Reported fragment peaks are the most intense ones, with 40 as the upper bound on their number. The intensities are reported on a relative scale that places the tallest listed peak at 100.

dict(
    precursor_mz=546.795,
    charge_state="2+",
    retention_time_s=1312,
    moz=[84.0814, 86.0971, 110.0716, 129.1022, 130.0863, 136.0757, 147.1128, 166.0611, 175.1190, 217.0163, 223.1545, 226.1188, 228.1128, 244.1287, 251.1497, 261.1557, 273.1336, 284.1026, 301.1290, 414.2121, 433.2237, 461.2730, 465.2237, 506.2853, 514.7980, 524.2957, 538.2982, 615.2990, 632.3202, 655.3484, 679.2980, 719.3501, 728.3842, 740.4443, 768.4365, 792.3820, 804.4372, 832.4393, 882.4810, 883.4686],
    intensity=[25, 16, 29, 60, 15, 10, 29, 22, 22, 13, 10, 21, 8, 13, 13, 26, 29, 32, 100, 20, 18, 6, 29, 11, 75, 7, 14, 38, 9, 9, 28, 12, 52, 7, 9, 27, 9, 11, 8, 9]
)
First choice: RM[+15.9949]QSLSLNK 99%
Formula: C44H81N15O15S | Explained intensity: 41% | Species: Mus musculus | Residues whose order the peaks leave open: R1-L5
What each peak is: 514.7980 p-CH4SO++, 129.1022 y1-H2O, 615.2990 b5-NH3, 147.1128 y1, 261.1557 y2, 84.0814 imm. K-NH3, 86.0971 imm. L/I, 130.0863 y1-NH3, 244.1287 y2-NH3, 719.3501 b6, 832.4393 b7, 632.3202 b5, 655.3484 b6-CH4SO, 804.4372 a7, 768.4365 b7-CH4SO, 882.4810 b8-CH4SO, 461.2730 y4

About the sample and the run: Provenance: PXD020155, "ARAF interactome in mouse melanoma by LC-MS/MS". The analysed material came from Mus musculus. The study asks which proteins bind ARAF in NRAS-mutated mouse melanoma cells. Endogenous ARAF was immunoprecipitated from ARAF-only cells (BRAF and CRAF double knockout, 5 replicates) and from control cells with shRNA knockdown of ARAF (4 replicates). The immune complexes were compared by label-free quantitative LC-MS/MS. The sample: strain: NRAS-mutated mouse melanoma cells; material: cultured melanoma cells; medium: HAM F-12 with 10% fetal bovine serum; extract: anti-ARAF immunoprecipitation, on-bead tryptic digest. The proteins had been digested by trypsin. Tandem mass spectra were obtained on Q Exactive HF-X by means of HCD fragmentation.